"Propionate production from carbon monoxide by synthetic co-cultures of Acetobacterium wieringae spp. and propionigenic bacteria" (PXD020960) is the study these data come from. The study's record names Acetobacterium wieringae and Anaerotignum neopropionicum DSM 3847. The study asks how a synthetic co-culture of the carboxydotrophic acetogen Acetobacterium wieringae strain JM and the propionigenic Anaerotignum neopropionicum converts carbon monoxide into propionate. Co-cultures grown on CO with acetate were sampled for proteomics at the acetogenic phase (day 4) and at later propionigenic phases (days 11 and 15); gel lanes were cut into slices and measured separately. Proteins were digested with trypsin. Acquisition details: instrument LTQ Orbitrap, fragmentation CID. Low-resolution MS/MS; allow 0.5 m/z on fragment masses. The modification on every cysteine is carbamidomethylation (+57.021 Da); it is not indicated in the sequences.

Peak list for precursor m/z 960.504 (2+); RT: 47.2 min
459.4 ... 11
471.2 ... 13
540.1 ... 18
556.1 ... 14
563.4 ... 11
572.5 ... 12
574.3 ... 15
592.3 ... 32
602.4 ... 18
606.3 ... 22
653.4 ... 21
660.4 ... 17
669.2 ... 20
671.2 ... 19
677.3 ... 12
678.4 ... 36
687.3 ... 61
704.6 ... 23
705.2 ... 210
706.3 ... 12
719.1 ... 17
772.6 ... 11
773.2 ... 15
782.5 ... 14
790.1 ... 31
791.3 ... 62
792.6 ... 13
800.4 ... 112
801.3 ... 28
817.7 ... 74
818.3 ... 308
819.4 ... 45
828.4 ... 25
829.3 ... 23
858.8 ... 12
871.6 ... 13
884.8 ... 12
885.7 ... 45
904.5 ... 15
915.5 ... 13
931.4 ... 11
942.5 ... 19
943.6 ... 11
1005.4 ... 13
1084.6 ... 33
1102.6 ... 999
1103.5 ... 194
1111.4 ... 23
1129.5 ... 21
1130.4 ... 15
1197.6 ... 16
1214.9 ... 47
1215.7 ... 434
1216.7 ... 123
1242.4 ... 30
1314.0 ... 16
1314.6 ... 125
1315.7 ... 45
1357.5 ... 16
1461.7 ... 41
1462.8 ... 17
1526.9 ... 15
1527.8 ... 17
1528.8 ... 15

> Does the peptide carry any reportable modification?
No modification to report.

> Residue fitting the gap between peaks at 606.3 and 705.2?
Difference 98.9, in line with valine (V) (residue mass 99.1).

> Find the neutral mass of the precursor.
Take the m/z, subtract 1.00728, multiply what remains by 2, and you get 1918.993 Da.

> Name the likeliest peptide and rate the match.
1) ITDEFVLPTIIDTAEDK 90%

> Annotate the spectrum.
  606.3 b5
  678.4 y6
  687.3 b6-H2O
  705.2 b6
  706.3 b6 iso1
  791.3 y7
  800.4 b7-H2O
  818.3 b7
  819.4 b7 iso1
  1084.6 y10-H2O
  1102.6 y10
  1103.5 y10 iso1
  1111.4 b10-H2O
  1129.5 b10
  1130.4 b10 iso1
  1215.7 y11
  1216.7 y11 iso1
  1314.6 y12
  1315.7 y12 iso1
  1461.7 y13
  1462.8 y13 iso1

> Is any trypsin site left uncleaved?
None.

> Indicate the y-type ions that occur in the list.
y6, y7, y10, y11, y12 and y13.

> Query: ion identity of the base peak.
The ion y10 accounts for m/z 1102.6: the last 10 residues (PTIIDTAEDK), charge 1+.

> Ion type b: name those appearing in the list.
b5, b6, b7 and b10.